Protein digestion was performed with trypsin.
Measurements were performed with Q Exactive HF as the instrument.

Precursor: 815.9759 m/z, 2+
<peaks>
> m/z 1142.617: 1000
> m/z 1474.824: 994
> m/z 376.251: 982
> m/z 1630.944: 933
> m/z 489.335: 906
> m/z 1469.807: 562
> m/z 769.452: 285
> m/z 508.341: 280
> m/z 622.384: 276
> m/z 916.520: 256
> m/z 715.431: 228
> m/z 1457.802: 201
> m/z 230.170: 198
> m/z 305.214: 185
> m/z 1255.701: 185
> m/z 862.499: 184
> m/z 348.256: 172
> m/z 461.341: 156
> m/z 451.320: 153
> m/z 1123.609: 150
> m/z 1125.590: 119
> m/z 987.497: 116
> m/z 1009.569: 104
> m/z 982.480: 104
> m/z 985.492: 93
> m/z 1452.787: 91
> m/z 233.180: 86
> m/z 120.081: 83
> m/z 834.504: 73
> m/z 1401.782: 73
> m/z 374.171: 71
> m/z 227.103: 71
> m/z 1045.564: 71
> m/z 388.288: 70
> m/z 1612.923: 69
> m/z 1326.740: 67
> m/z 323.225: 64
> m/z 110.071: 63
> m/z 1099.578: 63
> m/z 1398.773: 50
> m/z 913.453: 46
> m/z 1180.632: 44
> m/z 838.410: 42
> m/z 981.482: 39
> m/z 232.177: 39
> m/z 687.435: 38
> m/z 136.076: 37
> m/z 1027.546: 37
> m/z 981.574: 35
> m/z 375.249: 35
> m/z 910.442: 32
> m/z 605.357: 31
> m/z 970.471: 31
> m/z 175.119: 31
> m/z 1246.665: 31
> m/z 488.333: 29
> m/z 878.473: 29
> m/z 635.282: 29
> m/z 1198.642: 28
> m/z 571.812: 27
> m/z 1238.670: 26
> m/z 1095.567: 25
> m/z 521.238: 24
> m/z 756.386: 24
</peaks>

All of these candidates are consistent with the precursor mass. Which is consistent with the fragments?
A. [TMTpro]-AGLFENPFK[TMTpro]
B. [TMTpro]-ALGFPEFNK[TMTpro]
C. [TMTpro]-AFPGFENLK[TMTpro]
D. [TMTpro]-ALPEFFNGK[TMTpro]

(D)
A count of matched b and y ions gives 4 for A, 7 for B, 4 for C and 16 for D.

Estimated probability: 99%
Identified fragments:
451.320 y1
508.341 y2
622.384 y3
769.452 y4
916.520 y5
1045.564 y6
1142.617 y7
571.812 y7^2
1255.701 y8
376.251 b1
489.335 b2
715.431 b4
862.499 b5
1009.569 b6
1123.609 b7
1180.632 b8
605.357 y3-NH3
1027.546 y6-H2O
1125.590 y7-NH3
1238.670 y8-NH3
348.256 a1
461.341 a2
687.435 a4
834.504 a5
981.574 a6
1630.944 parent
227.103 int. PE
374.171 int. PEF
521.238 int. PEFF
635.282 int. PEFFN
120.081 imm(F)
305.214 tag ion